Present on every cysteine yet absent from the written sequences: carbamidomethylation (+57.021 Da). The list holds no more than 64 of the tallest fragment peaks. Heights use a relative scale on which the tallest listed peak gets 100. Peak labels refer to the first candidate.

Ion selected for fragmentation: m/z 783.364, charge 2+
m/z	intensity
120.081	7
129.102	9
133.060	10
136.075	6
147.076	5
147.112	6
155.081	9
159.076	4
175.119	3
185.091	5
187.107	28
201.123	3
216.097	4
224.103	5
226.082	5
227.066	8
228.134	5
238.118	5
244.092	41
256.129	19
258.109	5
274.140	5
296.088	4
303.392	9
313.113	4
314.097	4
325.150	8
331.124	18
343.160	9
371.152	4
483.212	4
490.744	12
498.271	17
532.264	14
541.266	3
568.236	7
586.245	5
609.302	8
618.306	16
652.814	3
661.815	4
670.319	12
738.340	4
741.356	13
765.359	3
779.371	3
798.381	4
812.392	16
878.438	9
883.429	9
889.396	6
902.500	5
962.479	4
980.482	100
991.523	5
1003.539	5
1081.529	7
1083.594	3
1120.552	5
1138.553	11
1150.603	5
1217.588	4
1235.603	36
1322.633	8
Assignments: 980.482 = y10; 244.092 = b2; 1235.603 = y13; 256.129 = internal PGT; 331.124 = b3; 498.271 = y4; 812.392 = y8; 618.306 = y13++; 532.264 = y11-H2O++; 741.356 = y7; 490.744 = y10++; 670.319 = y6; 1138.553 = y12; 155.081 = internal PG; 883.429 = y9; 129.102 = y1-H2O; 343.160 = internal SPGT; 609.302 = y13-H2O++; 227.066 = b2-NH3; 1322.633 = y14; 120.081 = F immonium; 1081.529 = y11; 568.236 = b6-H2O; 147.112 = y1; 185.091 = internal SP; 226.082 = b2-H2O; 238.118 = internal PGT-H2O; 586.245 = b6; 313.113 = b3-H2O; 962.479 = y10-H2O; 216.097 = a2; 159.076 = internal GT; 1217.588 = y13-H2O; 314.097 = b3-NH3; 661.815 = y14++; 652.814 = y14-H2O++; 541.266 = y11++
Ranking:
1. DQSPGTPAAAGDFGFK: 99%
Modifications: none
Formula: C69H100N18O24
Bonds covered: 11 of 15
Specificity: one end was not made by the enzyme

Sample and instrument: For digestion, trypsin was used. The fragmentation method was HCD.